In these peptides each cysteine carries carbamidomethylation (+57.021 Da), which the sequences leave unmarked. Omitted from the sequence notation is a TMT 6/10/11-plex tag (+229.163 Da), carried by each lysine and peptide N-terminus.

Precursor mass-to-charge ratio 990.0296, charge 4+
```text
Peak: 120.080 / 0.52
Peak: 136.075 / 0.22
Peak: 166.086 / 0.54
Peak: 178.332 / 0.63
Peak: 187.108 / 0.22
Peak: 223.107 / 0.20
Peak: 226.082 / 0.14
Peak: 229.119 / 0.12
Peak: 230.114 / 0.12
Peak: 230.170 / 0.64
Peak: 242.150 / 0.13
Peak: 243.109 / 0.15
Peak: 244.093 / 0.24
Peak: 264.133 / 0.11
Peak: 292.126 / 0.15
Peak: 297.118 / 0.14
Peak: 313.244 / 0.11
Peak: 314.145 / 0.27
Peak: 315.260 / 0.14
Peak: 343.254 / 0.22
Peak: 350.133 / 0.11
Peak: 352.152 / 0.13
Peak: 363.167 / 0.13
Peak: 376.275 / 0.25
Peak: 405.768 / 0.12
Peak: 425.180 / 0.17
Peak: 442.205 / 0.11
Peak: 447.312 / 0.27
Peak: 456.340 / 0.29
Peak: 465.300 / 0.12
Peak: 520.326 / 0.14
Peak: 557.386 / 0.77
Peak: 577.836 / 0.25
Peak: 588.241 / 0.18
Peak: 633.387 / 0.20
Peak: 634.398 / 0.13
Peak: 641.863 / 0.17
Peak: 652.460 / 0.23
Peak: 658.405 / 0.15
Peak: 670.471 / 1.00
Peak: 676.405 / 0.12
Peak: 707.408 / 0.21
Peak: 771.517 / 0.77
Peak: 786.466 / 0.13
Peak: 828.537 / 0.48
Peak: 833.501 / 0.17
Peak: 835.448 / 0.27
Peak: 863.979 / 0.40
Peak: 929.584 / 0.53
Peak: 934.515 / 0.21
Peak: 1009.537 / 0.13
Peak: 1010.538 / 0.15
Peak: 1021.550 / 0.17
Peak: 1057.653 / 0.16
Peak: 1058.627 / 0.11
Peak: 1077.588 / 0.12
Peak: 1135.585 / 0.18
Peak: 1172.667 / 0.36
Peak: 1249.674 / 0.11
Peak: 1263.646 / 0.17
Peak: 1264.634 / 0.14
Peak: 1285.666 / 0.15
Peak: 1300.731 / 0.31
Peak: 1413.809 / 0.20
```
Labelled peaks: 120.080 F immonium | 136.075 Y immonium | 166.086 y1 | 187.108 int(SV) | 223.107 y2 | 229.119 int(VE) | 230.114 int(TQ) | 230.170 whole tag | 242.150 int(QI) | 243.109 int(QN) | 244.093 int(QD) | 314.145 int(QNA) | 315.260 a1 | 343.254 b1 | 350.133 int(YAD) | 352.152 y3 | 363.167 int(AQY) | 442.205 int(QNAQ) | 456.340 b2 | 557.386 b3 | 652.460 b4-H2O | 658.405 int(NSVK) | 670.471 b4 | 771.517 b5 | 828.537 b6 | 929.584 b7 | 1057.653 b8 | 1172.667 b9 | 1263.646 y20-H2O 2+ | 1285.666 y9 | 1300.731 b10 | 1413.809 b11
Ranked matches:
1) IITITGTQDQIQNAQYLLQNSVKQYADVEGF (prob. 0.99)
Modifications: only the fixed ones
Formula: C171[13C]8H284N42[15N]2O56
Calculated mass: 3956.0937 Da
Mass error: -1.1 ppm
Backbone bonds with an ion: 15 of 30
Observed mass: 3956.089 Da
Order not shown by the fragments: Q12-V22, K23-V28

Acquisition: Species of origin: Homo sapiens. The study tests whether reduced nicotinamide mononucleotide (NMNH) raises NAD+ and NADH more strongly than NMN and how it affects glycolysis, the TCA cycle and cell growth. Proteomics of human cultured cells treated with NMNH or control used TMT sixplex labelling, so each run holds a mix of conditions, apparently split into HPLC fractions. Sample conditions: material: cultured cells. Proteins were cut into peptides with trypsin. MS2 spectra: HCD, acquired on Orbitrap Fusion Lumos.